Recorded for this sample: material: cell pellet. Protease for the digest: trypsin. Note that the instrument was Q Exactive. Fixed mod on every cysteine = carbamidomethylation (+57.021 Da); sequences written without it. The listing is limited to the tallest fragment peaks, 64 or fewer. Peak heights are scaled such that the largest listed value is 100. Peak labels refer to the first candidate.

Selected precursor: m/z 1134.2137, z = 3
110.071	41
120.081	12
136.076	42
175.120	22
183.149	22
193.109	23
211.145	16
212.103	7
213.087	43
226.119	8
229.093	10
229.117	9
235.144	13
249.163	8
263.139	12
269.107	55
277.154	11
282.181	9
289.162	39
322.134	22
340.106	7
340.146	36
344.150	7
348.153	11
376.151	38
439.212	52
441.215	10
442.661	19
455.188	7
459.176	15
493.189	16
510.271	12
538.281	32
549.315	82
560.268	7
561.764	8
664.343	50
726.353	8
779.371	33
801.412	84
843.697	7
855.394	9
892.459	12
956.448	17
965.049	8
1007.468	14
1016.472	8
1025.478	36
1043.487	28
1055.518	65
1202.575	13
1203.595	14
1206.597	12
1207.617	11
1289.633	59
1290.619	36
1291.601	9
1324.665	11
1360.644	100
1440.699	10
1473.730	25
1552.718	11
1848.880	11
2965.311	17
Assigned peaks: y1 (175.12), y3 (289.16), y5 (549.32), y6 (664.34), y7 (779.37), y8 (892.46), y9 (1055.52), y10 (1202.58), y11 (1289.63), y12 (1360.64), y13 (1473.73), y16 (1848.88), b2 (269.11), b3 (340.15), b4 (439.21), b5 (538.28), b7 (726.35), b8 (855.39), b9 (956.45), b10 (1043.49), b13 (1324.67), b15 (1552.72), b3-18 (322.13), b10-18 (1025.48), b11-18^2+ (561.76), int(PL-28) (183.15), int(PL) (211.15), int(NP) (212.10), int(PD) (213.09), int(NN) (229.09), int(ID) (229.12), int(YL) (277.15), int(PLA) (282.18), int(PDY) (376.15), int(PLANN) (510.27), int(PDYLA) (560.27), immonium H (110.07), immonium F (120.08), immonium Y (136.08)
Likeliest peptide: HMAVVTSETSPLANNPDYLASFYIDDFIGGR 0.99
Modified residues: none
Error: +3.3 ppm
Share of listed intensity explained: 74%
Bonds covered: 21 of 30
Protein: Glucose-6-phosphate isomerase (pgi, A0A0B7H033)
Precursor neutral mass: 3399.619 Da
Order not fixed by the main ion series: H1-M2, T6-S7, P11-A13, P16-Y18, F27-I28